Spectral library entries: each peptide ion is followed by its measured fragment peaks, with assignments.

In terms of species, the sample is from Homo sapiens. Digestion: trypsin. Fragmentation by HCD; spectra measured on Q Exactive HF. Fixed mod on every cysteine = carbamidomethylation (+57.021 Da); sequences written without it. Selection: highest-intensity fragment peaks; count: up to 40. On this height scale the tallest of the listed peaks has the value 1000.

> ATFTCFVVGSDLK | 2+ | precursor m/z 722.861
120.081 = 1000 F immonium
129.103 = 138 y1-H2O
130.087 = 77 y1-NH3
133.043 = 96 C(cam) immonium
136.076 = 68
145.097 = 123 a2
147.113 = 140 y1
155.082 = 67 b2-H2O
173.092 = 131 b2
175.119 = 46
176.107 = 93
221.129 = 213 TF-CO internal
231.113 = 84 TF-H2O internal
247.145 = 52 FV internal
249.124 = 156 TF internal
260.088 = 65 GSD internal
260.197 = 294 y2
262.086 = 113 TC internal
280.112 = 91 CF-CO internal
302.150 = 168 b3-H2O
308.107 = 122 CF internal
318.146 = 63
359.156 = 91 VGSD internal
373.173 = 46 GSDL internal
375.225 = 64 y3
391.142 = 72 FTC-H2O internal
403.197 = 46 b4-H2O
407.175 = 151 CFV internal
409.154 = 139 FTC internal
444.245 = 62 y4-H2O
462.257 = 87 y4
472.241 = 44
508.222 = 70 TCFV internal
519.278 = 450 y5
618.346 = 421 y6
717.415 = 269 y7
864.484 = 317 y8
1024.515 = 255 y9
1125.563 = 227 y10
1272.637 = 55 y11
Assignment confidence: almost certain